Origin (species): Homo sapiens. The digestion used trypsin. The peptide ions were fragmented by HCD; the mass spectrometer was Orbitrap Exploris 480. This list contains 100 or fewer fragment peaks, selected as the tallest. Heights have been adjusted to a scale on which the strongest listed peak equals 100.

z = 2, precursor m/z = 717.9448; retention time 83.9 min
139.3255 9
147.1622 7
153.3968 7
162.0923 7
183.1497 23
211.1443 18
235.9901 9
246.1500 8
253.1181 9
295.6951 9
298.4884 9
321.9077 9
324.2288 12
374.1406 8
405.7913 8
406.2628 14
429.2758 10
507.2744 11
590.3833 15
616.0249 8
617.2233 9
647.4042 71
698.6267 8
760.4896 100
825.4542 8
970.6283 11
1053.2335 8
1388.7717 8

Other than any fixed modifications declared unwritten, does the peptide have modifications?
Yes. The peptide carries the following: a TMTpro tag on the N-terminus.

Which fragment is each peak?
y2 +AY at 253.1181, b1 +[TMTpro]-T at 406.2628, b3 +LA at 590.3833, b4 +G at 647.4042, b5 +L at 760.4896, b7 +PL at 970.6283, internal-LP-CO at 183.1497, internal-LP at 211.1443, internal-LPL at 324.2288

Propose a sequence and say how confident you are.
[TMTpro]-TLAGLPLLVAY
Reliability: 99%
Also possible: none

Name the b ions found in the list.
b1, b3, b4, b5 and b7.